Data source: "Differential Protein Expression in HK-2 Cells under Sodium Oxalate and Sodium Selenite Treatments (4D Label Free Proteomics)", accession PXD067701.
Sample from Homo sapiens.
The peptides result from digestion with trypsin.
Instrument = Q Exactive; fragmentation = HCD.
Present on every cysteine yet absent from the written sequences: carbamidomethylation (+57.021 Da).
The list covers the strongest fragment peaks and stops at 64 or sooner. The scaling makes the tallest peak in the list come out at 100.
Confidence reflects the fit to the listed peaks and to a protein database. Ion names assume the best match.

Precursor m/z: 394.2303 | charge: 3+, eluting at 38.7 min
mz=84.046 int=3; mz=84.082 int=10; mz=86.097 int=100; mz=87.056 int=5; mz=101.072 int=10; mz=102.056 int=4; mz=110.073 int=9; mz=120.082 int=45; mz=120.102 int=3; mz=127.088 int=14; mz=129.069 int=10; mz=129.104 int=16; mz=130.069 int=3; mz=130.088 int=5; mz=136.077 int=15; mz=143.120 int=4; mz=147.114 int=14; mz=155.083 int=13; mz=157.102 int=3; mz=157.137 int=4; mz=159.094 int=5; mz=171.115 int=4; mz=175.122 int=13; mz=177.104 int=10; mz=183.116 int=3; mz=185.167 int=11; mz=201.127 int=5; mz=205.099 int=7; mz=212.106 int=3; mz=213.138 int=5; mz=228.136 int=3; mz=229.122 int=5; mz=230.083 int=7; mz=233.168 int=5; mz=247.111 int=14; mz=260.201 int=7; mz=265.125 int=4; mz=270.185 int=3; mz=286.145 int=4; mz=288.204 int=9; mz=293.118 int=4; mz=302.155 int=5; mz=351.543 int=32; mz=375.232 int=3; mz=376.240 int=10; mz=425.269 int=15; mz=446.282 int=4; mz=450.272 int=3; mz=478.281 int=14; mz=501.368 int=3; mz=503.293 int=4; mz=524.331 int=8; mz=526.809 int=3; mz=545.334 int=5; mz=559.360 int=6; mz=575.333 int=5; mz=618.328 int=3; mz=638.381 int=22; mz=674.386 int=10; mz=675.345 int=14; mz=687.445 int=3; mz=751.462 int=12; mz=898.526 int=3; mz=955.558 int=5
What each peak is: 86.097 is Imm-L/I, 87.056 is Imm-N, 101.072 is a2+, 110.073 is Imm-H, 120.082 is Imm-F, 127.088 is int GP-CO, 129.069 is b2+, 155.083 is int GP, 175.122 is y1+, 177.104 is int GF-CO, 205.099 is int GF, 212.106 is int GPG, 213.138 is y3++, 228.136 is int IN, 265.125 is b4-H2O+, 288.204 is y2+, 302.155 is int PGF, 351.543 is y9+++, 376.240 is y6++, 425.269 is y3+, 478.281 is y8++, 524.331 is y4+, 526.809 is y9++, 638.381 is y5+, 751.462 is y6+, 898.526 is y7+, 955.558 is y8+
Putative peptide: AGPGFINVHLR (99%)
Theoretical neutral mass: 1179.6513 Da
Precursor mass error: +15.0 ppm
Bond coverage: 9 of 10
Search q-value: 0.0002
Protein's organism: Homo sapiens
Specificity: one end was not made by the enzyme